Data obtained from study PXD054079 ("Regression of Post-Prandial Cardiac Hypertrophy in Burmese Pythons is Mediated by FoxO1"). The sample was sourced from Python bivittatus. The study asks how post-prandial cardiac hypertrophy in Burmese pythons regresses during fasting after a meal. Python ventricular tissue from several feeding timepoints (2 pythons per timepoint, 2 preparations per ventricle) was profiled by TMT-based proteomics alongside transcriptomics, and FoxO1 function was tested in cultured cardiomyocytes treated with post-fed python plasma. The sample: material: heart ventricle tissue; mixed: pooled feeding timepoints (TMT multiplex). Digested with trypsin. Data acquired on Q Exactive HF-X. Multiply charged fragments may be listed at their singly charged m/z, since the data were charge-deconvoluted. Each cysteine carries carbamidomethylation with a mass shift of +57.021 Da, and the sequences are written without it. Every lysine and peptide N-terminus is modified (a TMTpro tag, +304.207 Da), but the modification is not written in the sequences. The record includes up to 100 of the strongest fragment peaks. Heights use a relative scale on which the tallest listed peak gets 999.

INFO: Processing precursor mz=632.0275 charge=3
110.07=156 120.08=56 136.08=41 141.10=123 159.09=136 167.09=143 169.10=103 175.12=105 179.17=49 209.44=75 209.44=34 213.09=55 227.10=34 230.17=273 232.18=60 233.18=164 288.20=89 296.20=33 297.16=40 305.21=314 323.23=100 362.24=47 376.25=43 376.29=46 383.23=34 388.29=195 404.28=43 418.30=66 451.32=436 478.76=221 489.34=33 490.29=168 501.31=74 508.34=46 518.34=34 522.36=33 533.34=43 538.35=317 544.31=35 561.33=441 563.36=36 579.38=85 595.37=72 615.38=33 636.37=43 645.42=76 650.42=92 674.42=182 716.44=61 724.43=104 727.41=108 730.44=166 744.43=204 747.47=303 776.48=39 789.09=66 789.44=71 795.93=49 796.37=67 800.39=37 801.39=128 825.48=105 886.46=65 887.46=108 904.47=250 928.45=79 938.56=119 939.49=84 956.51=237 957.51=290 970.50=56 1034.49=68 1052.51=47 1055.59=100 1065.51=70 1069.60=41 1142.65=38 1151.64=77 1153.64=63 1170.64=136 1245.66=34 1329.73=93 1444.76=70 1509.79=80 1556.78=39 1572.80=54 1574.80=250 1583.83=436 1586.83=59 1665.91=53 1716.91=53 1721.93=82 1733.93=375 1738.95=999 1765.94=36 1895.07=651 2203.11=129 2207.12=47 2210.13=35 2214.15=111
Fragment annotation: 451.32 is y1 | 538.35 is y2 | 724.43 is y3 | 825.48 is y4 | 938.56 is y5 | 362.24 is b1 | 518.34 is b2 | 744.43 is b4 | 956.51 is b6 | 478.76 is b6++ | 1069.60 is b7 | 1170.64 is b8 | 501.31 is b2-NH3 | 727.41 is b4-NH3 | 939.49 is b6-NH3 | 716.44 is a4 | 1142.65 is a8 | 159.09 is immonium W | 305.21 is tag ion
Best hit: GRPEPDITWSK - confident
Theoretical neutral mass: 1893.0605 Da
Explained intensity: 23%
Backbone bonds with an ion: 8 of 10
From protein: Titin (TTN, A0A9F5I8Y1)
Location: 17229-17239
Stretches of unproven order: P3-E4, P5-D6